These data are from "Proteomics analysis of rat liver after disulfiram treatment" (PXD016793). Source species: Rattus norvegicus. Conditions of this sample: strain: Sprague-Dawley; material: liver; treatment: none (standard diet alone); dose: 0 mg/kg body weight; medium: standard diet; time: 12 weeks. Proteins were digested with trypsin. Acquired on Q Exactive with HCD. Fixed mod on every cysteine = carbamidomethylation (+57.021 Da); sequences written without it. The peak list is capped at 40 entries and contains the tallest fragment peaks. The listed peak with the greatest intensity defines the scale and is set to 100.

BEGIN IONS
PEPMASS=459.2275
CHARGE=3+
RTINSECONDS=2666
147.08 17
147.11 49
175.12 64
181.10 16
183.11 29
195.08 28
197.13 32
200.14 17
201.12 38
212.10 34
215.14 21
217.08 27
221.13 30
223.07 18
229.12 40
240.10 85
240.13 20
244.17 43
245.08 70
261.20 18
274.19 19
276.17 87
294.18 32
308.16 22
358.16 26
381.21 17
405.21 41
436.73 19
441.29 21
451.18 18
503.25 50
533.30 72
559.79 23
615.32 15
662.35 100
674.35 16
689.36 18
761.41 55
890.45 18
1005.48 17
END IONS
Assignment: EQLDEVEKETR
Confidence: 0.99
Other possibilities: none
Modifications: none; Error: -1.5 ppm; Explained intensity: 61%; Measured neutral mass: 1374.661 Da; Residues whose order the peaks leave open: E1-Q2
Interpreted peaks:
175.12: y1
276.17: y2
405.21: y3
533.30: y4
662.35: y5
761.41: y6
381.21: y6^2
890.45: y7
1005.48: y8
503.25: y8^2
559.79: y9^2
436.73: y7-H2O^2
240.10: b2-H2O
201.12: LD-CO internal
217.08: DE-CO internal
229.12: LD internal
245.08: DE internal
358.16: LDE internal